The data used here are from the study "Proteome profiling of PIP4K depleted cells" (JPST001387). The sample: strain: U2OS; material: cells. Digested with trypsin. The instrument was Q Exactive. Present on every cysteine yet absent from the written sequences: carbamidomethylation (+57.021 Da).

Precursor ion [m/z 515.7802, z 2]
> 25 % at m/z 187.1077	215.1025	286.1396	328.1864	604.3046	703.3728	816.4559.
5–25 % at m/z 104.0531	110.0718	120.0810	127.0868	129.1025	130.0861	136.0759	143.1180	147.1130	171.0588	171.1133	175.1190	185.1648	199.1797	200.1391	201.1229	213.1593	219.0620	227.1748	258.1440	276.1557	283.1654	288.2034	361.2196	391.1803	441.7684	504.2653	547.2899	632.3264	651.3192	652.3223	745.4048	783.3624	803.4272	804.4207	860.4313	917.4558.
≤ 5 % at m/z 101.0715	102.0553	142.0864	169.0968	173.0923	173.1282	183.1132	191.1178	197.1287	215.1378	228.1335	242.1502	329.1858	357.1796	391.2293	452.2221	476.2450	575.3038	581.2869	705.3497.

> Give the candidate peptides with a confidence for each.
DVLVGADSVR (0.99)

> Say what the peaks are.
175.1190 y1; 185.1648 int. VL-CO; 187.1077 a2; 213.1593 int. VL; 215.1025 b2; 228.1335 int. VGA; 328.1864 b3; 361.2196 y3; 476.2450 y4; 604.3046 y6; 703.3728 y7; 816.4559 y8

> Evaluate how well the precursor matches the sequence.
From the calculated m/z, 515.7800, an error of +0.4 ppm follows.

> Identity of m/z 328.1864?
The ion at m/z 328.1864 is b3, corresponding to the first 3 residues (DVL), charge 1+.